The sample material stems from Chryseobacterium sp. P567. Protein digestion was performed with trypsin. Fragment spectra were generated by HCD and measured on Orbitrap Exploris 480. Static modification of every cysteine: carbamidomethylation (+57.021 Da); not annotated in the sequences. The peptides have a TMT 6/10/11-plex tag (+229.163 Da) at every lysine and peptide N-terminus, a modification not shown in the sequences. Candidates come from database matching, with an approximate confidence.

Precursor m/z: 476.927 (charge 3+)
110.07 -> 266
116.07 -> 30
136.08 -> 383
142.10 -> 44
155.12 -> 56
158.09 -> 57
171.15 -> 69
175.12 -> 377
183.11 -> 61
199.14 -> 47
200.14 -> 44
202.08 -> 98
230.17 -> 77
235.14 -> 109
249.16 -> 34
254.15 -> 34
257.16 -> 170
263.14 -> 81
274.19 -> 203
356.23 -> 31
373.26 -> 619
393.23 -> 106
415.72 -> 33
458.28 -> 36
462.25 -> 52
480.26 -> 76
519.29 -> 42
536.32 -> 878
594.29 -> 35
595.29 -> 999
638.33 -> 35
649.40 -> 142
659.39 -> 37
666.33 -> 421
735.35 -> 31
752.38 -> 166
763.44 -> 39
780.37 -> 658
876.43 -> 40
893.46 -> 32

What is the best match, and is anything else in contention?
YSDANIYVVR
Estimated probability: 99%

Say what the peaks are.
[(595.29, "b3"), (536.32, "y4"), (780.37, "b5"), (373.26, "y3"), (666.33, "b4"), (136.08, "immonium Y"), (175.12, "y1"), (274.19, "y2"), (257.16, "y2-NH3"), (752.38, "a5"), (649.40, "y5"), (235.14, "internal YV-CO"), (393.23, "b1"), (263.14, "internal YV"), (230.17, "intact tag"), (480.26, "b2"), (171.15, "internal VV-CO"), (158.09, "y1-NH3"), (462.25, "b2-H2O"), (199.14, "internal VV"), (519.29, "y4-NH3"), (876.43, "b6-NH3"), (763.44, "y6"), (638.33, "a4"), (893.46, "b6"), (356.23, "y3-NH3")]

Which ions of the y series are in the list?
y1, y2, y3, y4, y5 and y6.

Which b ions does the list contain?
b1, b2, b3, b4, b5 and b6.

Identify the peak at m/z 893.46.
You are looking at b6 at m/z 893.46, which corresponds to the first 6 residues (YSDANI), charge 1+.